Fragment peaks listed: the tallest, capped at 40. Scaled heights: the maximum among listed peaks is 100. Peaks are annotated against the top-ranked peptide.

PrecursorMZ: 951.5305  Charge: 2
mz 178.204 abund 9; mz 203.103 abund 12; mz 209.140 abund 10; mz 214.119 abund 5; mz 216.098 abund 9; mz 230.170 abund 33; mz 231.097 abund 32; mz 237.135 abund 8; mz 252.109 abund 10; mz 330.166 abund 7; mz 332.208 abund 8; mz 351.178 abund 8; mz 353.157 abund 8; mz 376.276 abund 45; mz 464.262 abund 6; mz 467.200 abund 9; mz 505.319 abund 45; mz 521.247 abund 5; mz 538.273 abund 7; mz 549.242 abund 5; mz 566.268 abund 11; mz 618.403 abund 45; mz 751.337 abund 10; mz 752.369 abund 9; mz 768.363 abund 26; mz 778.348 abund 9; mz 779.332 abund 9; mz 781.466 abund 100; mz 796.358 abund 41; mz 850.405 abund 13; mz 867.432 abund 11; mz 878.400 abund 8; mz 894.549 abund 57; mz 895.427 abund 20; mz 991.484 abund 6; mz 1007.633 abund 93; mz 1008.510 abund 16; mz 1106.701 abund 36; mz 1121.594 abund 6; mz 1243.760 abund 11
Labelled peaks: y1 = 376.28, y2 = 505.32, y3 = 618.40, y4 = 781.47, y5 = 894.55, y6 = 1007.63, y7 = 1106.70, y8 = 1243.76, b2 = 231.10, b3 = 330.17, b7 = 796.36, b8 = 895.43, b9 = 1008.51, b10 = 1121.59, b7-H2O = 778.35, b7-NH3 = 779.33, b8-NH3 = 878.40, b9-NH3 = 991.48, a2 = 203.10, a7 = 768.36, a8 = 867.43, internal HV-CO = 209.14, internal VN = 214.12, internal NT = 216.10, internal HV = 237.14, internal NH = 252.11, internal NHV = 351.18, internal TNH = 353.16, internal NHVL = 464.26, internal NTNH = 467.20, intact tag = 230.17
Call: TEVNTNHVLIYIEK[+229.1629], probability 0.99
Modified residues: a TMT 6/10/11-plex tag on K14; Formula: C83[13C]4H141N20[15N]O26; Mass error: +0.2 ppm; Intensity explained: 91%; Bond coverage: 10 of 13; Order not fixed by the main ion series: T1-E2, N4-N6

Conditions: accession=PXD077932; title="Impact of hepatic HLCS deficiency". This sample is of Mus musculus origin. Recorded for this sample: run type: fraction series; material: liver; genotype: Hlcs floxed; time: 24 h fasted; tmt mix: eGFP-injected control and iCre-injected Hlcs liver knockout; fraction: 13. Enzyme used for proteolysis: trypsin. Instrument: Orbitrap Fusion Lumos; fragmentation: HCD.